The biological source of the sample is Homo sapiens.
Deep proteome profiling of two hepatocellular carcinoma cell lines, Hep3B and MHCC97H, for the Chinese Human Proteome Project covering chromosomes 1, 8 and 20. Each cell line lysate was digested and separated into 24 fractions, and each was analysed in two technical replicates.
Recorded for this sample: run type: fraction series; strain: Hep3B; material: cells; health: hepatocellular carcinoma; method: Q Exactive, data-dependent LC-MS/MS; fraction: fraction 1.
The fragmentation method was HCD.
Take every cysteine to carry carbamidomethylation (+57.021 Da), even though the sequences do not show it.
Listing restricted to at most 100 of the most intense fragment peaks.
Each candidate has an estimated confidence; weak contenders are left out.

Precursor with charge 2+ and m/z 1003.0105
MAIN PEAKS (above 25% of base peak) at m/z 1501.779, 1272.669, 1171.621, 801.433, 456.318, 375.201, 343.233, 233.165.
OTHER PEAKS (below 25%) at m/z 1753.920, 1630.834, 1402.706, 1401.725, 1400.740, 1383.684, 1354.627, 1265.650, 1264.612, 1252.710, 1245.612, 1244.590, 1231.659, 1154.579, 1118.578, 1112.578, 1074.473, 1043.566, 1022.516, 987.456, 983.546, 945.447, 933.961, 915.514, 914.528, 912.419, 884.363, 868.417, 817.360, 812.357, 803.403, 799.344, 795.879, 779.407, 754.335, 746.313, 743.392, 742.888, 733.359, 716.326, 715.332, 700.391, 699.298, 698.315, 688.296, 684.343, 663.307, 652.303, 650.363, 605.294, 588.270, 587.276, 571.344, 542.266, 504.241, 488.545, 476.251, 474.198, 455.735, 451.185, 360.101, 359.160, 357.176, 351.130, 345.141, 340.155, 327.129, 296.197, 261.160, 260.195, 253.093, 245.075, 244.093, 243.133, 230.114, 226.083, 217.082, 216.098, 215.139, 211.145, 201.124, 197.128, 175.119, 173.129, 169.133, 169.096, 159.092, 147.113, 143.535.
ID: FLNETQTQEITEDIPVK
Conf.: very high
Calculated mass: 2004.0052 Da | Precursor mass error: +0.6 ppm | Backbone bonds with an ion: 14 of 16 | Protein's organism: Homo sapiens | Neutral mass: 2004.006 Da | Order not shown by the fragments: F1-L2, P15-V16
Fragment matches: 343.233 y3, 1272.669 y11, 801.433 y7, 1501.779 y13, 233.165 a2, 456.318 y4, 1171.621 y10, 375.201 b3, 244.093 internal-NE, 1400.740 y12, 1043.566 y9, 261.160 b2, 914.528 y8, 147.113 y1, 1383.684 y12-NH3, 504.241 b4, 817.360 b7-NH3, 588.270 b5-NH3, 327.129 internal-NET-H2O, 571.344 y5, 476.251 a4, 605.294 b5, 743.392 y13-NH3²⁺ 13C, 215.139 internal-IT, 197.128 internal-PV, 733.359 b6, 715.332 b6-H2O, 716.326 b6-NH3, 217.082 internal-ED-CO, 1630.834 y14, 345.141 internal-NET, 1154.579 y10-NH3, 587.276 b5-H2O, 945.447 b8-NH3, 700.391 y6, 216.098 internal-NE-CO, 245.075 internal-ED, 742.888 y13-NH3²⁺, 1074.473 b9-NH3, 226.083 internal-NE-H2O, 230.114 internal-TQ, 357.176 internal-LNE, 243.133 internal-EI, 211.145 internal-IP, 169.133 internal-PV-CO